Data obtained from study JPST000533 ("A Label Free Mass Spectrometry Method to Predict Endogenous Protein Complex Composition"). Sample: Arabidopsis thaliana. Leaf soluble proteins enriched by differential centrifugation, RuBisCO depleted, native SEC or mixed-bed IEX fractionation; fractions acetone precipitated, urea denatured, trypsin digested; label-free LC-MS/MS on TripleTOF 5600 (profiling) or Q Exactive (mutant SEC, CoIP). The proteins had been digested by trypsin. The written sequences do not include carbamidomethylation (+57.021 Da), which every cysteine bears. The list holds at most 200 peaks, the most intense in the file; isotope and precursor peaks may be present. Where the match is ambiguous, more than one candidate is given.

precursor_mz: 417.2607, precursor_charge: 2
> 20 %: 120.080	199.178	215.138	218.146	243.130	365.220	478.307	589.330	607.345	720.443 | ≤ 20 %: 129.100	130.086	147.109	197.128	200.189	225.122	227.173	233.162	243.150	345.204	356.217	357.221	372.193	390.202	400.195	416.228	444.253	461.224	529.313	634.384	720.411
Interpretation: LLELFAK
Posterior probability: 0.99
Matched intensity: 56%
Bond coverage: 5 of 6
Precursor neutral mass: 832.507 Da
Fragment ions:
- 120.080: imm F
- 130.086: y1-NH3
- 199.178: a2
- 218.146: y2
- 227.173: b2
- 356.217: b3
- 365.220: y3
- 372.193: internal ELF-H2O
- 390.202: internal ELF
- 478.307: y4
- 589.330: y5-H2O
- 607.345: y5
- 720.443: y6